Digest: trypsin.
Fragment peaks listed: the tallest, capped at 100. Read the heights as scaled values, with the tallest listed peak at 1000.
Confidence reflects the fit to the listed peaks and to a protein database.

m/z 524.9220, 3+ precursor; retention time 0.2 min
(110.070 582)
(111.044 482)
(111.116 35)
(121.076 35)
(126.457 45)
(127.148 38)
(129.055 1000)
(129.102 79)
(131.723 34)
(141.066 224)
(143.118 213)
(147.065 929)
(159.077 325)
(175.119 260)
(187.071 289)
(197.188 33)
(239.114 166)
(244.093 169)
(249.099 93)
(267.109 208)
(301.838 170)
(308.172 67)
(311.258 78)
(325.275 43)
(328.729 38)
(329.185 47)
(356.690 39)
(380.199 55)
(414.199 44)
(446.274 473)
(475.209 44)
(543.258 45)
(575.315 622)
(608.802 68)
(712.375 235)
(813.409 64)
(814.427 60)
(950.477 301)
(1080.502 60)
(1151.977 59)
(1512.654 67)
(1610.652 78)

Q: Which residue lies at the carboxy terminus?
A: Arginine, R.

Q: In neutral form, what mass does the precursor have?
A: The calculation (m/z − 1.00728) × 3 returns 1571.744 Da.

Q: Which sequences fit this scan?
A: GEGIHEHTHESLAR (0.99)

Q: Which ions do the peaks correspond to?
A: {"y1": 175.119, "y4": 446.274, "y5": 575.315, "y6": 712.375, "y6^2": 356.690, "y7": 813.409, "y8": 950.477, "y10^2": 608.802, "b2": 187.071, "b3": 244.093, "a2": 159.077, "internal HT": 239.114, "internal HE-18": 249.099, "internal HE": 267.109, "internal GIH": 308.172, "imm(H)": 110.070}